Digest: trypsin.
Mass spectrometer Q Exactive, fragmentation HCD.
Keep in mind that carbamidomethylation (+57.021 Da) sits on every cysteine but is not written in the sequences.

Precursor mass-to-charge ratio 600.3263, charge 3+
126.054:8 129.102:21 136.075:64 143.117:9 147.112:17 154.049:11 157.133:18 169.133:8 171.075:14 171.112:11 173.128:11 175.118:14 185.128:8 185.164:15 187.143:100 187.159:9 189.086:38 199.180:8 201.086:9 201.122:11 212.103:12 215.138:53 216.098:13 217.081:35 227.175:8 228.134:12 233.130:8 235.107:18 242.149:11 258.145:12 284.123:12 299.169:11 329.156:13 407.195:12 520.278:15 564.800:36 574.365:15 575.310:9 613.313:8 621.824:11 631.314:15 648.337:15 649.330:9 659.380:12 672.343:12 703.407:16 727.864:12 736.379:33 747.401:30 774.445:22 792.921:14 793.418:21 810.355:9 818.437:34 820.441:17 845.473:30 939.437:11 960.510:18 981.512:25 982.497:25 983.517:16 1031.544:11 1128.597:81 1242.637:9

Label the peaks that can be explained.
147.112 y1 +K, 574.365 y5, 703.407 y6 +E, 774.445 y7 +A, 845.473 y8 +A, 960.510 y9 +D, 1031.544 y10 +A, 1128.597 y11 +P, 564.800 y11^2, 1242.637 y12 +N, 621.824 y12^2, 672.343 y13^2 +T, 736.379 y15^2 +GA, 792.921 y16^2 +I, 215.138 b2 +TL, 129.102 y1-18, 613.313 y12-17^2, 727.864 y15-17^2, 187.143 a2, 143.117 int IG-28, 171.112 int IG, 199.180 int LI-28, 201.086 int AE, 212.103 int NP, 216.098 int TN, 227.175 int LI, 242.149 int IGA, 284.123 int PAD, 793.418 y16^2 iso1

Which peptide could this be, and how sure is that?
TLIGATNPADAAEGTIRK
Probability: 0.99
Next best: none close